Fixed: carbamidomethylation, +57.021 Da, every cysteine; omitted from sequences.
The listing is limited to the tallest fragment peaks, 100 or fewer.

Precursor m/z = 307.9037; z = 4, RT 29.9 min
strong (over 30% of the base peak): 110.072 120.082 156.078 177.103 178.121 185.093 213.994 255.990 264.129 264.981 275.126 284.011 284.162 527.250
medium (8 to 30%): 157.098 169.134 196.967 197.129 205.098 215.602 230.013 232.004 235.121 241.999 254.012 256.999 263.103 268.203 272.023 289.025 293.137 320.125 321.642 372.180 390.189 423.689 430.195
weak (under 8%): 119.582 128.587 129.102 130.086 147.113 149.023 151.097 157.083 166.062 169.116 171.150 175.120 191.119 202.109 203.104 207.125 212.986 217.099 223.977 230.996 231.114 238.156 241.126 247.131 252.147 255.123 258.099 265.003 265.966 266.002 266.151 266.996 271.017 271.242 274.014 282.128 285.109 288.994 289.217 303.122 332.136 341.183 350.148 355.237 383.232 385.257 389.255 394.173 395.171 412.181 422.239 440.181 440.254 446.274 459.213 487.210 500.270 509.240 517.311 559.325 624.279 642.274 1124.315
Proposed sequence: SPVVGFDPHHH (prob. 0.99)
Modified residues: none
Formula: C56H77N17O15
Calculated mass: 1227.5785 Da
Precursor mass error: +5.8 ppm
Bond coverage: 9 of 10
Precursor neutral mass: 1227.586 Da
Peaks accounted for: imm H at 110.072; imm F at 120.082; y1 at 156.078; y1 M+1 at 157.083; a2 at 157.098; b2 at 185.093; y3++ at 215.602; y4++ at 264.129; b3-H2O at 266.151; y2-H2O at 275.126; b3 at 284.162; y2 at 293.137; internal GFD at 320.125; y5++ at 321.642; internal DPH at 350.148; a4 at 355.237; internal PHH at 372.180; b4 at 383.232; b5-H2O at 422.239; y7++ at 423.689; y3 at 430.195; b5 at 440.254; internal DPHH at 487.210; y4-H2O at 509.240; y4 at 527.250; y5 at 642.274

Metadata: The specimen is from Homo sapiens. Ions fragmented via HCD.